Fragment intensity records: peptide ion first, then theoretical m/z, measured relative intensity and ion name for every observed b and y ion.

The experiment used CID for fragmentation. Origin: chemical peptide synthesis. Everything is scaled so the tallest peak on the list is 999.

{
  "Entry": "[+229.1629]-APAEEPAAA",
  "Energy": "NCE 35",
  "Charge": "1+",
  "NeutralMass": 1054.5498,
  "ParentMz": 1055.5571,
  "mass_to_charge": [301.21,329.18,398.26,469.30,598.34,727.38,755.36,824.44,895.47,966.51],
  "height": [40,30,10,60,340,999,330,50,240,470],
  "annotation": ["b1+","y4+","b2+","b3+","b4+","b5+","y8+","b6+","b7+","b8+"]
}

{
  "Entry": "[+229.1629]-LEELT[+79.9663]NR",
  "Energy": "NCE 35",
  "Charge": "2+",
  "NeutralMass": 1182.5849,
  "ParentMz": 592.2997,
  "mass_to_charge": [175.12,289.16,343.25,356.65,470.18,472.30,583.26,601.34,712.30,714.42,841.35,895.44,1009.48],
  "height": [90,999,110,20,40,390,659,649,60,130,30,20,80],
  "annotation": ["y1+","y2+","b1+","y5++","y3+","b2+","y4+","b3+","y5+","b4+","y6+","b5+","b6+"]
}

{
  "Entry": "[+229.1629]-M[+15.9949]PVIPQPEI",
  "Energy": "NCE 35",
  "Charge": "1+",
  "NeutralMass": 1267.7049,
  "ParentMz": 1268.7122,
  "mass_to_charge": [358.20,377.21,573.33,583.31,686.41,696.39,892.51,911.52,1137.62],
  "height": [20,50,120,190,999,40,300,380,130],
  "annotation": ["y3+","b1+","b3+","y5+","b4+","y6+","y8+","b6+","b8+"]
}

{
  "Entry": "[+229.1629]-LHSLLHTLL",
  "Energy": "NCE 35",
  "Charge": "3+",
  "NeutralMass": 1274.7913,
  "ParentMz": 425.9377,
  "mass_to_charge": [132.10,240.66,245.19,284.18,340.72,343.25,346.23,355.23,397.26,398.75,465.79,480.31,516.31,567.35,572.86,596.38,680.43,709.46,793.51,796.49],
  "height": [42,169,113,127,42,56,56,28,42,56,366,155,999,14,296,84,14,28,56,56],
  "annotation": ["y1+","b2++","y2+","b3++","b4++","b1+","y3+","y6++","b5++","y7++","b6++","b2+","b7++","b3+","b8++","y5+","b4+","y6+","b5+","y7+"]
}

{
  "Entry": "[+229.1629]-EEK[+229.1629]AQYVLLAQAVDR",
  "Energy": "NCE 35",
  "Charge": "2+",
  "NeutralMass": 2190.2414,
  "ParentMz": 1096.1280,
  "mass_to_charge": [359.21,443.26,460.25,488.26,588.31,653.87,659.35,710.42,766.96,772.43,802.48,845.51,852.50,866.51,885.52,902.02,916.55,951.56,984.58,1009.07,1044.61,1147.65,1207.67,1275.71,1306.74,1346.74,1419.82,1532.91,1603.95,1704.00,1732.00,1803.04,1833.04,1902.11],
  "height": [111,55,111,111,111,166,333,555,500,333,222,333,888,444,500,278,999,55,389,444,500,222,444,333,555,444,444,555,333,278,166,111,166,55],
  "annotation": ["b1+","y8++","y4+","b2+","y5+","b7++","y6+","b8++","b9++","y7+","b10++","b3+","y13++","b11++","y8+","b12++","b4+","b13++","y9+","b14++","b5+","y10+","b6+","y11+","b7+","y12+","b8+","b9+","b10+","y13+","b11+","b12+","y14+","b13+"]
}

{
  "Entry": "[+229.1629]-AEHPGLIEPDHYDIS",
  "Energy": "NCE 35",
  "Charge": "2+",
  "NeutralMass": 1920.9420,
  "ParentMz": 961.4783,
  "mass_to_charge": [301.21,430.25,538.80,567.31,587.33,601.29,629.80,634.28,644.84,713.37,721.38,794.90,834.47,846.36,852.41,908.96,1076.59,1088.49,1288.67,1355.65,1492.71],
  "height": [20,70,20,200,10,20,140,70,30,190,20,160,70,120,999,519,340,20,160,110,10],
  "annotation": ["b1+","b2+","b8++","b3+","b9++","y10++","y11++","y5+","b10++","b11++","b5+","b12++","b6+","y7+","b13++","b14++","b8+","y9+","b10+","y12+","y13+"]
}

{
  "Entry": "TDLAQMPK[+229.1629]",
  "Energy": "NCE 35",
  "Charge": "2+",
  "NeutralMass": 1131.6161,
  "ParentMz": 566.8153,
  "mass_to_charge": [330.17,366.72,376.28,401.20,402.24,458.78,473.33,529.26,604.37,660.30,732.43,757.35,803.46],
  "height": [60,10,40,70,20,50,999,150,280,450,130,20,40],
  "annotation": ["b3+","y4++","y1+","b4+","y5++","y6++","y2+","b5+","y3+","b6+","y4+","b7+","y5+"]
}

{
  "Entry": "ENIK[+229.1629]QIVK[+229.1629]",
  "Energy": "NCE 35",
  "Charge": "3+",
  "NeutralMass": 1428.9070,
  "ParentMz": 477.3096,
  "mass_to_charge": [188.64,238.18,244.09,294.72,357.18,358.75,376.28,421.75,527.83,537.38,588.43,593.92,650.94,714.43,716.49,842.49],
  "height": [10,20,40,131,212,91,999,363,373,252,353,101,20,81,131,81],
  "annotation": ["y1++","y2++","b2+","y3++","b3+","y4++","y1+","b5++","b7++","y5++","y3+","y6++","y7++","b4+","y4+","b5+"]
}

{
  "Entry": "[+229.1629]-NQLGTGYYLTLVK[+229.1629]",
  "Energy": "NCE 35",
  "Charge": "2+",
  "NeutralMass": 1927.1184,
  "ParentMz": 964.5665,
  "mass_to_charge": [344.21,376.28,472.27,475.34,483.32,585.36,588.43,593.36,642.38,643.88,672.39,689.48,728.93,743.42,792.96,800.45,802.56,965.62,1126.57,1128.69,1185.71,1239.66,1286.76,1340.70,1343.78,1453.79,1456.86,1552.86,1584.92],
  "height": [295,999,661,436,42,577,324,28,422,42,28,661,28,408,84,549,478,28,591,338,520,422,267,394,661,211,310,577,155],
  "annotation": ["b1+","y1+","b2+","y2+","y6++","b3+","y3+","y8++","b4+","y9++","y10++","y4+","y11++","b5+","y12++","b6+","y5+","y6+","b8+","y7+","y8+","b9+","y9+","b10+","y10+","b11+","y11+","b12+","y12+"]
}

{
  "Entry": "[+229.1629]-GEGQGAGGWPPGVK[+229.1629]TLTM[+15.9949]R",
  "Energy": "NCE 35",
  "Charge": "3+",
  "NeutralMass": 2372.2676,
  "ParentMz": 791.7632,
  "mass_to_charge": [473.26,601.31,658.34,672.90,729.37,843.42,1029.50,1100.09,1280.62],
  "height": [166,166,666,833,333,666,999,166,166],
  "annotation": ["b3+","b4+","b5+","y10++","b6+","b8+","b9+","b18++","b12+"]
}

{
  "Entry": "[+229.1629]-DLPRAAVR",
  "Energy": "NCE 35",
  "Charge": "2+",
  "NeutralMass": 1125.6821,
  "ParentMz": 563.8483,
  "mass_to_charge": [175.12,335.21,345.20,356.22,391.74,416.26,427.26,458.28,476.79,555.33,572.36,669.42,711.44,782.50,952.58],
  "height": [50,20,300,20,999,40,20,70,60,909,20,60,30,240,110],
  "annotation": ["y1+","y6++","b1+","b4++","b5++","y4+","b6++","b2+","b7++","b3+","y5+","y6+","b4+","y7+","b7+"]
}

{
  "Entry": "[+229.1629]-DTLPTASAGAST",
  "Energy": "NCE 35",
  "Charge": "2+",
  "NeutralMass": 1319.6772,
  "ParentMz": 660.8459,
  "mass_to_charge": [335.16,406.19,493.23,559.33,564.26,757.43,762.36,828.47,875.45,915.50,986.54,1043.56,1114.59],
  "height": [77,115,384,999,115,115,768,500,77,269,384,154,423],
  "annotation": ["y4+","y5+","y6+","b3+","y7+","b5+","y9+","b6+","y10+","b7+","b8+","b9+","b10+"]
}

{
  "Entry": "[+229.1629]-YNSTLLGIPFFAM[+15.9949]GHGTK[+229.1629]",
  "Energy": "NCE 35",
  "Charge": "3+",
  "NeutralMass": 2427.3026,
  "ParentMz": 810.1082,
  "mass_to_charge": [336.21,364.72,376.28,393.23,473.75,477.32,534.34,547.29,669.35,671.40,695.36,725.89,728.43,754.40,867.48,875.46,918.01,921.52,946.50,947.99,976.50,978.55,1018.55,1027.02,1091.63,1093.57,1337.69],
  "height": [71,36,321,36,107,107,428,107,785,178,214,71,250,178,36,107,36,357,143,143,107,535,71,71,999,250,214],
  "annotation": ["y4++","y5++","y1+","b1+","y7++","y2+","y3+","y8++","y10++","y4+","b4+","y11++","y5+","y12++","y14++","y6+","y15++","b6+","y7+","b15++","b16++","b7+","y17++","b17++","b8+","y8+","y10+"]
}